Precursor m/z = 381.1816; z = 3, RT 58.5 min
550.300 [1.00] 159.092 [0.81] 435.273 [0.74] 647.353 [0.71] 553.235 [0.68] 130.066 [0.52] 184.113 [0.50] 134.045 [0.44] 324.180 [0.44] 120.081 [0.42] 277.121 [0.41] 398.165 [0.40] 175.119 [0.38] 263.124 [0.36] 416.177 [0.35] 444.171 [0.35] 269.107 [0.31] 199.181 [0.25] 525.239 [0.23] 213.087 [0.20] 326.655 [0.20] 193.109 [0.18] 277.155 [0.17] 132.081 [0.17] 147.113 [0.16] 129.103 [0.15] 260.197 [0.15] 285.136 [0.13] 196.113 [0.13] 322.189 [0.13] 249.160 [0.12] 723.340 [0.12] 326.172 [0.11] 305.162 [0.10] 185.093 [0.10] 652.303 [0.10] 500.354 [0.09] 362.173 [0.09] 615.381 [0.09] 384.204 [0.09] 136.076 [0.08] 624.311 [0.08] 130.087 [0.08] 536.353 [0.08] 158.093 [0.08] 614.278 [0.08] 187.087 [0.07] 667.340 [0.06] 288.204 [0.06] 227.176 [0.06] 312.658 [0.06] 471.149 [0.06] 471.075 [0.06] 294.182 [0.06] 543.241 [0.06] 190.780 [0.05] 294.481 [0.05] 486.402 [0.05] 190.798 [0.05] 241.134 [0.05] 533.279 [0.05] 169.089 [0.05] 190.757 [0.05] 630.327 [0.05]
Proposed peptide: HMFHVAWVD [0.98]
Modifications: none
Formula: C54H72N14O12S
Error: +4.8 ppm
Cleavages seen: 6 of 8
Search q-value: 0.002
Observed mass: 1140.523 Da
Termini: one end was not made by the enzyme
Residues the ladder does not order: H1-M2, W7-V8
Ion assignments:
  120.081 imm. F
  134.045 y1+
  159.092 imm. W
  269.107 b2+
  277.121 b4++
  326.655 b5++
  362.173 b6++
  384.204 int FHV
  398.165 b3-H2O+
  416.177 b3+
  525.239 a4+
  553.235 b4+
  624.311 a5+
  652.303 b5+
  723.340 b6+

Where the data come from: The biological source of the sample is Homo sapiens. Conditions of this sample: strain: HEK293T; material: cells; genotype: SFB tag knock-in at endogenous RIF1 N-terminus; treatment: bait: SFB-RIF1; extract: soluble fraction, tandem affinity purification. Digestion was done with trypsin. Note that the data were acquired on Q Exactive HF with HCD fragmentation.